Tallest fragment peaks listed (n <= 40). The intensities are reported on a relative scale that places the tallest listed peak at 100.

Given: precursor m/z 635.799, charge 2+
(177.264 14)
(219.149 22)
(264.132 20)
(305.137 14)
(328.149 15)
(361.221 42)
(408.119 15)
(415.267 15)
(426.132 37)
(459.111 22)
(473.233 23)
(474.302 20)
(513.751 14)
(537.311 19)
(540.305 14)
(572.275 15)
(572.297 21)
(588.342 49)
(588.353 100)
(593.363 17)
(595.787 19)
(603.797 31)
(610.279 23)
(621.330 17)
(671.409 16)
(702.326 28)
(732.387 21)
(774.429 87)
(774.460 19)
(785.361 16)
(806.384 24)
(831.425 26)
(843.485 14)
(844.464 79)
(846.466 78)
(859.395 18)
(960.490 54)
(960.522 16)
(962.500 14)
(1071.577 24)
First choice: YM[Oxidation]DAWNIVSR (99%)
PTMs: oxidation on M2; Elemental formula: C56H83N15O17S; Monoisotopic mass: 1269.5812 Da; Bond coverage: 6 of 9; Observed mass: 1269.583 Da
Annotation:
361.22  y3+
474.30  y4+
588.34  y5+
774.43  y6+
960.49  y8+
426.13  b3+
408.12  b3-H2O+
603.80  precursor-CH4SO++

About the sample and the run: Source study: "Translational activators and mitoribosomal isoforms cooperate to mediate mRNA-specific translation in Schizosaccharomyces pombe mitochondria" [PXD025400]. Source species: Schizosaccharomyces pombe 927. Sample details: material: mitochondria; extract: anti-cMyc immunoprecipitate. Proteins were proteolysed with trypsin. Instrument | timsTOF Pro.